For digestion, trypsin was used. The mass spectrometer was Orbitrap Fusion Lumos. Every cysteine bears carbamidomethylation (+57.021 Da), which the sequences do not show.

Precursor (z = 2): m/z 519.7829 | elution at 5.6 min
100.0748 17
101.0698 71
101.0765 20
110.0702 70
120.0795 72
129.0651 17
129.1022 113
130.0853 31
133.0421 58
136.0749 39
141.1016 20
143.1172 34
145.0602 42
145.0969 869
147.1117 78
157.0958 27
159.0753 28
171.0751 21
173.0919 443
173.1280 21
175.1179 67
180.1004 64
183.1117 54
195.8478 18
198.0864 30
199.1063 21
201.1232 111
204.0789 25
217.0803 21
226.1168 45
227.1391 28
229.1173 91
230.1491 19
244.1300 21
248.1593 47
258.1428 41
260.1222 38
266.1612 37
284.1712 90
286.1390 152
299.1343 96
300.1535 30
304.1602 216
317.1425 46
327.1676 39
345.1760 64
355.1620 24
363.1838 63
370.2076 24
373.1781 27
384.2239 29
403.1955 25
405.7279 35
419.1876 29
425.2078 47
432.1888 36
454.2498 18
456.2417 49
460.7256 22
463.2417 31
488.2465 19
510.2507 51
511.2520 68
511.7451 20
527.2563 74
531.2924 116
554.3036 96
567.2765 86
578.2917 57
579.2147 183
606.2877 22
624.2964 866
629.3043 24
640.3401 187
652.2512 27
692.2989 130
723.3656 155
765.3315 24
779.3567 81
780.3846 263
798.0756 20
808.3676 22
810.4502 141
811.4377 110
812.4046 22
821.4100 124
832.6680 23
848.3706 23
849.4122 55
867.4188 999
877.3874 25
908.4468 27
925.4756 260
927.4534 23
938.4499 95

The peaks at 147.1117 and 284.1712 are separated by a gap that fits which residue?
Observed difference: 137.0595. Matching residue: histidine (H). Residue mass: 137.0589.

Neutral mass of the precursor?
Using (m/z − 1.00728) × 2, the mass is 1037.551 Da.

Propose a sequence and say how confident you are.
IDGLLNEHK
Confidence: 0.99

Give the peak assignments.
147.1117 -> y1, 284.1712 -> y2, 527.2563 -> y4, 640.3401 -> y5, 810.4502 -> y7, 405.7279 -> y7^2, 925.4756 -> y8, 463.2417 -> y8^2, 229.1173 -> b2, 286.1390 -> b3, 129.1022 -> y1-18, 130.0853 -> y1-17, 266.1612 -> y2-18, 908.4468 -> y8-17, 201.1232 -> a2, 258.1428 -> a3, 110.0702 -> imm. H

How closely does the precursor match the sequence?
Expected m/z 519.7826; deviation +0.7 ppm.

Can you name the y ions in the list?
y1, y2, y4, y5, y7 and y8.

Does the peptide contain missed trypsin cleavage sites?
It has none.

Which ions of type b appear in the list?
b2 and b3.